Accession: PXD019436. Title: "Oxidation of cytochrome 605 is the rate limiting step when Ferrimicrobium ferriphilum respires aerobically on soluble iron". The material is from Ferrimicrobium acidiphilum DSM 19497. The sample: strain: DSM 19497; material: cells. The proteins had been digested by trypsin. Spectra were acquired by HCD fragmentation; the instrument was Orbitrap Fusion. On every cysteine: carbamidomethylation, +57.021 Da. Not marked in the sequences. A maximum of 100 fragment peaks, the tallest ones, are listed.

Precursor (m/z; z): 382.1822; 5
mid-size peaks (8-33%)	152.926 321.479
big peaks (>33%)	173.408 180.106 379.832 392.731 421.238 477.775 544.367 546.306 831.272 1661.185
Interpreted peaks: y7(2+) = 392.73; y8(2+) +G = 421.24; y9(2+) +L = 477.78; y10(2+) +H = 546.31
Candidate: TEEDGM[Oxidation]HHLGGAVPERR (prob. 0.90)
PTMs: oxidation on M6; Formula: C77H123N27O28S; Mass error: -0.3 ppm; Bond coverage: 4 of 16; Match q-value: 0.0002; Species: Ferrimicrobium acidiphilum; Measured neutral mass: 1905.875 Da; Order taken from the database: T1-H7, G11-R17